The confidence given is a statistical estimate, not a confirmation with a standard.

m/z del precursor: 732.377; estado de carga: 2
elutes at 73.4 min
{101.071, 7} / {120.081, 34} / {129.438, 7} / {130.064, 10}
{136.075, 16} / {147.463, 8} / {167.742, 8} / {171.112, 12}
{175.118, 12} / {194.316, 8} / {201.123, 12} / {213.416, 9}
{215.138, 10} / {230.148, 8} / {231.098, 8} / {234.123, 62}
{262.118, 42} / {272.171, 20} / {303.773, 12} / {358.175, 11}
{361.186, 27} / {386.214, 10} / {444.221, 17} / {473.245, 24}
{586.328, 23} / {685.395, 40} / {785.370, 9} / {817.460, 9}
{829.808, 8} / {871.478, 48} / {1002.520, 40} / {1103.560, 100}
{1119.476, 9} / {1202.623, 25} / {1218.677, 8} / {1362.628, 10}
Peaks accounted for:
imm. F	120.081
y1	175.118
int(VT)	201.123
a2	234.123
b2	262.118
y2	272.171
b3	361.186
y3	386.214
b4-H2O	444.221
y4	473.245
y5	586.328
y6	685.395
y7	871.478
y8	1002.520
y9	1103.560
y10	1202.623
ID: NFVTMWVISNPR
How sure: 0.99
Modified residues: none | Formula: C67H102N18O17S | Matched intensity: 74% | Backbone bonds with an ion: 10 of 11 | Protein match: Uncharacterized protein LOC116295397 (LOC116295397, A0A6P8HUT3) | Order not shown by the fragments: N1-F2

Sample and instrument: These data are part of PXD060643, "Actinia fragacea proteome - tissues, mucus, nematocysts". Origin (species): Actinia fragacea. Recorded for this sample: material: nematocysts; extract: SDT buffer protein extract, trypsin digest. Enzyme: trypsin. Data acquired on Q Exactive HF.